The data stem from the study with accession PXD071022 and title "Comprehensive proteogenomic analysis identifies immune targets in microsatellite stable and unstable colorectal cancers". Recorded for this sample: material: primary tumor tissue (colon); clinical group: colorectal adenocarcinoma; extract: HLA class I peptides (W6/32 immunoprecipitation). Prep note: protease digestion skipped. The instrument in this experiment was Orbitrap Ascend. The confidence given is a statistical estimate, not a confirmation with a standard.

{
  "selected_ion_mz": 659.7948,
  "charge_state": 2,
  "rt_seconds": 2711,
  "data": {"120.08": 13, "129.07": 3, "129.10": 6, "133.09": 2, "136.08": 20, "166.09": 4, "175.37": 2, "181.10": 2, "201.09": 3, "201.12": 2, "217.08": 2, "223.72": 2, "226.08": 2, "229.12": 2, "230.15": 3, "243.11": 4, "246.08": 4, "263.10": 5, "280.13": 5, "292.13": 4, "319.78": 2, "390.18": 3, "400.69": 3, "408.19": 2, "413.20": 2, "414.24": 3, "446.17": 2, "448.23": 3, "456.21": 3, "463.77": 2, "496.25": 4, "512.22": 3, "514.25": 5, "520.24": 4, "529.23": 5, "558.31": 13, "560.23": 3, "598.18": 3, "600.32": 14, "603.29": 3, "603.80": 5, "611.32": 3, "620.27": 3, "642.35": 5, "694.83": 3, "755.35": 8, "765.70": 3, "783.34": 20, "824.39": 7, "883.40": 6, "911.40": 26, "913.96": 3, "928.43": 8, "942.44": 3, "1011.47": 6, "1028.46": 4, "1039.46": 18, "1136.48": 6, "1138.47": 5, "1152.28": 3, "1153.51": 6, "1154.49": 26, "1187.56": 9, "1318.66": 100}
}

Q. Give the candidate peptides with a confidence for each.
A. YQRDGYQQNF - 0.99

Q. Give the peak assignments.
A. Imm-F = 120.08, Imm-Y = 136.08, y(1) = 166.09, y(2)-17 = 263.10, y(2) = 280.13, b(2) = 292.13, y(3)-18 = 390.18, y(3) = 408.19, b(3) = 448.23, b(7)(2+) = 456.21, b(8)(2+) = 520.24, a(6) = 755.35, b(6) = 783.34, a(7) = 883.40, b(7) = 911.40, a(8) = 1011.47, b(8) = 1039.46, b(9)-17 = 1136.48, b(9) = 1153.51

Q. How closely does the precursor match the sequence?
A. Calculated m/z: 659.7942; error: +0.9 ppm.